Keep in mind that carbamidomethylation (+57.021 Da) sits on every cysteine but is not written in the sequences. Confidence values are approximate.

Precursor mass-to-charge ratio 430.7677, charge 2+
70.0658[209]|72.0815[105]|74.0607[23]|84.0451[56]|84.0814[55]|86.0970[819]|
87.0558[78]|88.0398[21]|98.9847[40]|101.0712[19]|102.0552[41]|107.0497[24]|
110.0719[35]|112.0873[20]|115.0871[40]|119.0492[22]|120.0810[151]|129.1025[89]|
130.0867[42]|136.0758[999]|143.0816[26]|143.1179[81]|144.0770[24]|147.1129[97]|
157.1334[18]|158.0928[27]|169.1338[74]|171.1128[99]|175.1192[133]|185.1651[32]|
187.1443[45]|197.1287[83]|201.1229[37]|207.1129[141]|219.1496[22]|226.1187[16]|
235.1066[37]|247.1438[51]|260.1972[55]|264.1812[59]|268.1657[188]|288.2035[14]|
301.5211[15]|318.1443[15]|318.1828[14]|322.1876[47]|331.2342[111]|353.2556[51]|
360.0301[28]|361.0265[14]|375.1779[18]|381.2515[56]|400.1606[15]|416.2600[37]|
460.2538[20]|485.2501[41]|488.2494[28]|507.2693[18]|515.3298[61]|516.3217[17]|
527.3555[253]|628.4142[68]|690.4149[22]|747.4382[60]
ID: LGYPVALK [0.70] / IGYPVALK [0.25]
Leucine and isoleucine cannot be told apart here.
Fragment ions for the first candidate: 70.0658 -> Imm-P | 72.0815 -> Imm-V | 84.0814 -> Imm-K-NH3 | 86.0970 -> Imm-L/I | 129.1025 -> y1-H2O | 130.0867 -> y1-NH3 | 136.0758 -> Imm-Y | 143.1179 -> a2 | 147.1129 -> y1 | 169.1338 -> PV-CO internal | 171.1128 -> b2 | 197.1287 -> PV internal | 260.1972 -> y2 | 264.1812 -> y5 2+ | 268.1657 -> PVA internal | 318.1443 -> GYP internal | 331.2342 -> y3 | 381.2515 -> PVAL internal | 527.3555 -> y5 | 690.4149 -> y6 | 747.4382 -> y7

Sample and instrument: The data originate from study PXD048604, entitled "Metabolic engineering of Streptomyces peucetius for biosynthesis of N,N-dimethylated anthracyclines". Taxon: Streptomyces peucetius subsp. caesius. Digestion of the proteins employed trypsin. Mass spectrometer: Q Exactive HF. Fragmentation method: HCD.